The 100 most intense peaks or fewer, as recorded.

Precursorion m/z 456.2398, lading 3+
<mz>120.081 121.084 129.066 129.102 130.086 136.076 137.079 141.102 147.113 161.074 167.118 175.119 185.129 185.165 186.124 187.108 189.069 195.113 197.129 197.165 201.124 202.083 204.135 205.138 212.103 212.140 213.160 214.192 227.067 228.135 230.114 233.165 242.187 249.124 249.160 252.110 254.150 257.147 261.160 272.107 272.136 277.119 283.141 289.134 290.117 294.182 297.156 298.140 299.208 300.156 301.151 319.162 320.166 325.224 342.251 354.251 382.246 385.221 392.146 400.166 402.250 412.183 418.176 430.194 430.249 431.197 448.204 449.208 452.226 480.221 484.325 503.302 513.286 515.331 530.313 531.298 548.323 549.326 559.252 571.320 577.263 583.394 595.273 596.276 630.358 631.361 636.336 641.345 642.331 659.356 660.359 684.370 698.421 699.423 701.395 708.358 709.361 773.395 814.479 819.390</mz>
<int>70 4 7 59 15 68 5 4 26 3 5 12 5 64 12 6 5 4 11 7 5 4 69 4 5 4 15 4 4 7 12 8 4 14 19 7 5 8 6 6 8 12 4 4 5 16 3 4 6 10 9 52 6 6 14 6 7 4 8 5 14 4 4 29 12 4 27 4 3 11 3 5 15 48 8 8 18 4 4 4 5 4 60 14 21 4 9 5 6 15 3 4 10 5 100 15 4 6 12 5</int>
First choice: KIGMTQIFEDGK [firm, 99%]
Error: +1.0 ppm
Intensity explained: 48%
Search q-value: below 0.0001
Organism: Fusobacterium nucleatum
Stretches of unproven order: K1-I2
Fragment annotation:
120.081,imm F
121.084,imm F M+1
129.102,y1-H2O
130.086,y1-NH3
141.102,b3-H2O 2+
147.113,y1
186.124,y2-H2O
187.108,y2-NH3
204.135,y2
205.138,y2 M+1
214.192,a2
242.187,b2
257.147,b5-H2O 2+
272.107,int. GMT-H2O
289.134,y5-H2O 2+
290.117,int. GMT
298.140,y5 2+
299.208,b3
301.151,y3-H2O
319.162,y3
320.166,y3 M+1
392.146,int. FED
418.176,int. GMTQ
430.194,y4-H2O
430.249,b4
431.197,y4-H2O M+1
448.204,y4
449.208,y4 M+1
503.302,a5
513.286,b5-H2O
531.298,b5
577.263,y5-H2O
595.273,y5
596.276,y5 M+1
631.361,a6
641.345,b6-H2O
642.331,b6-NH3
659.356,b6
660.359,b6 M+1
708.358,y6
709.361,y6 M+1
819.390,y7-NH3

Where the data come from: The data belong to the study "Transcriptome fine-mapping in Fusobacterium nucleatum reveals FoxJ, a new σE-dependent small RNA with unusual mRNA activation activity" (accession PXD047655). Sample organism: Fusobacterium nucleatum subsp. nucleatum ATCC 23726. Sample details: strain: ATCC 23726; material: cells; genome: NZ_CP028109.1. Enzyme: trypsin. The peptide ions were fragmented by HCD; the mass spectrometer was Orbitrap Fusion.